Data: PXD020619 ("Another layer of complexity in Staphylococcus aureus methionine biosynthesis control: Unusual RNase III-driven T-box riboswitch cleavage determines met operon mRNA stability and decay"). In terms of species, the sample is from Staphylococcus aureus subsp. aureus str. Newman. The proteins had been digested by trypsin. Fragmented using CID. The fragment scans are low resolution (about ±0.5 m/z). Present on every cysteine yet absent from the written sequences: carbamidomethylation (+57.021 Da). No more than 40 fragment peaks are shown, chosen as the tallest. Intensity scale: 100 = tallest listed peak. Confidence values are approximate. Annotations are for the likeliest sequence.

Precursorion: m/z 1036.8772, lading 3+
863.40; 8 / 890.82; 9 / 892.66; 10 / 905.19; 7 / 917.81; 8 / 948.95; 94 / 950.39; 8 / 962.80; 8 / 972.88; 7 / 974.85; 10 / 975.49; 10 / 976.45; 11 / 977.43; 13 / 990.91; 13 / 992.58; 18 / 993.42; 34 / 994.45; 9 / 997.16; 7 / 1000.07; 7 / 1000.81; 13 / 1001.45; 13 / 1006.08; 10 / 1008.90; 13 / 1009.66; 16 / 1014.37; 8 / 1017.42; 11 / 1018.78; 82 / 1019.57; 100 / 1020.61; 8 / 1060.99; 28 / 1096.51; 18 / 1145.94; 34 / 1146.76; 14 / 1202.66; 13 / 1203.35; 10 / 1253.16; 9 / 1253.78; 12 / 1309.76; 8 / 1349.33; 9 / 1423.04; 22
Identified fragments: nothing assigned
ID: no peptide assigned
Observed mass: 3107.610 Da